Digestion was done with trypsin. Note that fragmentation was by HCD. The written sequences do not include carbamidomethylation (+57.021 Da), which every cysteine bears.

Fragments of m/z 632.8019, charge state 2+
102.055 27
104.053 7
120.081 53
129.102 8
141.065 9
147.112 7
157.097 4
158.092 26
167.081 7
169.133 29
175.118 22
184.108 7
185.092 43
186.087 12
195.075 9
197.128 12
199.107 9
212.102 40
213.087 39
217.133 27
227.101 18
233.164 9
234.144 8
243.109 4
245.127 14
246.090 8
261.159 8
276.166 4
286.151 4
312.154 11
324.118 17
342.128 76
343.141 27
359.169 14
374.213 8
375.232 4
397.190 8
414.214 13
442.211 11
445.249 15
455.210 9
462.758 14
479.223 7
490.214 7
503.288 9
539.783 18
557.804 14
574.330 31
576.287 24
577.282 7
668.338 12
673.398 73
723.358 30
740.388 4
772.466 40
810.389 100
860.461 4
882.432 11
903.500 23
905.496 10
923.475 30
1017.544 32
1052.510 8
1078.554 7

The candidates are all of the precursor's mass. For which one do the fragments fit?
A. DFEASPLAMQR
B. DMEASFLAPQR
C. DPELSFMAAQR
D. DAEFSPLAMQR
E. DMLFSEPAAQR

(C)
In terms of matched b and y ions, the counts are 1 for A, 2 for B, 11 for C, 2 for D and 3 for E.

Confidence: very strong
Ion assignments: 175.118: y1, 374.213: y3, 445.249: y4, 576.287: y5, 723.358: y6, 810.389: y7, 923.475: y8, 1052.510: y9, 213.087: b2, 342.128: b3, 455.210: b4, 158.092: y1-NH3, 286.151: y2-NH3, 397.190: y7-NH3++, 195.075: b2-H2O, 324.118: b3-H2O, 185.092: a2, 199.107: int. PE-CO, 227.101: int. PE, 102.055: E immonium, 104.053: M immonium, 120.081: F immonium
Looks chimeric with: FPNMVVAQVTR/2 at m/z 631.34, with 245.127: b2, 276.166: y2, 359.169: b3, 375.232: y3, 503.288: y4, 574.330: y5, 673.398: y6, 772.466: y7, 903.500: y8, 1017.544: y9